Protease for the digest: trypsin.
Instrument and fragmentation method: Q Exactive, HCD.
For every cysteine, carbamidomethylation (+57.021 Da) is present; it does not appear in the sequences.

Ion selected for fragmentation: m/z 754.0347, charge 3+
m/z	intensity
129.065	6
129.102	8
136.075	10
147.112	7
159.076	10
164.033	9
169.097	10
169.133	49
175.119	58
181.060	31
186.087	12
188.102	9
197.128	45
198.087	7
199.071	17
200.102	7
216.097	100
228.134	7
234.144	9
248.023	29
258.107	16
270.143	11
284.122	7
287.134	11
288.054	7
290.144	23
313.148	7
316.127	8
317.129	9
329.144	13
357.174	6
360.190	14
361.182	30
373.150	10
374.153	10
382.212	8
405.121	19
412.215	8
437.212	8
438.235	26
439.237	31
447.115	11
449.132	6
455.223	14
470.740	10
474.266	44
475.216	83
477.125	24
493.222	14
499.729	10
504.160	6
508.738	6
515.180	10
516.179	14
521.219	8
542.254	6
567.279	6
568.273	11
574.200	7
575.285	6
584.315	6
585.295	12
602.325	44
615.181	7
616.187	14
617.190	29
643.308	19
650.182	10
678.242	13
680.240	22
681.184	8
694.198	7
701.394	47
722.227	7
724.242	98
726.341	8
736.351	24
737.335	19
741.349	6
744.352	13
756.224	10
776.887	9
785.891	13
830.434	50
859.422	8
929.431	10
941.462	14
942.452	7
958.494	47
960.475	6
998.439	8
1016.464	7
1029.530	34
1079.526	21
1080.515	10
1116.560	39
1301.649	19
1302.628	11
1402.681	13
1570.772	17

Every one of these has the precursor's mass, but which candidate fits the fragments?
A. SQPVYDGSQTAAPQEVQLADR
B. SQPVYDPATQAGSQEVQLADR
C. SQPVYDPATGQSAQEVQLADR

Answer: C
Ion matches (b and y): 14 for A, 16 for B and 19 for C.

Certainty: 0.99
Explained peaks: 175.12 -> y1, 290.14 -> y2, 361.18 -> y3, 474.27 -> y4, 602.33 -> y5, 701.39 -> y6, 830.43 -> y7, 958.49 -> y8, 1029.53 -> y9, 1116.56 -> y10, 1301.65 -> y12, 1402.68 -> y13, 1570.77 -> y15, 785.89 -> y15²⁺, 216.10 -> b2, 313.15 -> b3, 412.22 -> b4, 575.29 -> b5, 1016.46 -> b10, 584.32 -> y5-H2O, 585.30 -> y5-NH3, 941.46 -> y8-NH3, 470.74 -> y8-H2O²⁺, 776.89 -> y15-H2O²⁺, 198.09 -> b2-H2O, 199.07 -> b2-NH3, 188.10 -> a2, 270.14 -> int(PAT), 284.12 -> int(DPA), 287.13 -> int(TGQ), 329.14 -> int(AQE), 357.17 -> int(QEV), 360.19 -> int(PVY), 455.22 -> int(PATGQ), 475.22 -> int(PVYD), 542.25 -> int(PATGQS), 643.31 -> int(PVYDPA), 136.08 -> imm. Y